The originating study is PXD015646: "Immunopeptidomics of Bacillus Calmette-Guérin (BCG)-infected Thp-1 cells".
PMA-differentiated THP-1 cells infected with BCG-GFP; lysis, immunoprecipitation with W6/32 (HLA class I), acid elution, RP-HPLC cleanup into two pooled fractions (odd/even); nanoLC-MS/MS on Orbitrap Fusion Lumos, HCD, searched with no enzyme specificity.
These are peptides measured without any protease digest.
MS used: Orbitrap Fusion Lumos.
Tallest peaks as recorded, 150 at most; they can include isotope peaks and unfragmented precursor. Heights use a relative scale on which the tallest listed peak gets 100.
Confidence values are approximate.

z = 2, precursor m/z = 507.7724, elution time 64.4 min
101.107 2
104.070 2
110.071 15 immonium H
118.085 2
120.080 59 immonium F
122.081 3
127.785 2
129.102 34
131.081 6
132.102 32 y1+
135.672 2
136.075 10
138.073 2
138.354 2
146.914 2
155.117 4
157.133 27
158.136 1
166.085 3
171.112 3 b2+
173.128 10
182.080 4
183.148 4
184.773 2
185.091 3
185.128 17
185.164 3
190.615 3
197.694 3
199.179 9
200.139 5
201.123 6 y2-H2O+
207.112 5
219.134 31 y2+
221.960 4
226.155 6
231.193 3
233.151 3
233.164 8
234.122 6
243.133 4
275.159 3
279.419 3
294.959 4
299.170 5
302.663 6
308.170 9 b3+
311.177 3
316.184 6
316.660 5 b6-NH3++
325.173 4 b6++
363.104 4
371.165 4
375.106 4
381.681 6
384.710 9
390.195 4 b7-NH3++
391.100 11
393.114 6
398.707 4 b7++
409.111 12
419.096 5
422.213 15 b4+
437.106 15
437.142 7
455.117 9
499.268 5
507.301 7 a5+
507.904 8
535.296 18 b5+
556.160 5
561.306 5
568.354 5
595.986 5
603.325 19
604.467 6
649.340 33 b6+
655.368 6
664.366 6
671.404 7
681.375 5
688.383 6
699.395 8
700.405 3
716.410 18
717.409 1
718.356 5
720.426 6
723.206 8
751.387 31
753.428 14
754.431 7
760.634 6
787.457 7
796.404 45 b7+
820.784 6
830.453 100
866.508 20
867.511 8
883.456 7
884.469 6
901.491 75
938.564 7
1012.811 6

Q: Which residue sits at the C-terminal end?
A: Leucine or isoleucine, written L/I.

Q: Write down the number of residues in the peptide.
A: 9 residues in total.

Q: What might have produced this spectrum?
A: GLHNINFSL (0.99)
Probable co-eluting peptide: IANIRMPSL, charge 2, m/z 507.79; its peaks: 185.128 = b2+, 299.170 = b3+, 316.184 = y3+, 568.354 = b5+, 603.325 = y5+, 699.395 = b6+, 716.410 = y6+, 830.453 = y7+, 901.491 = y8+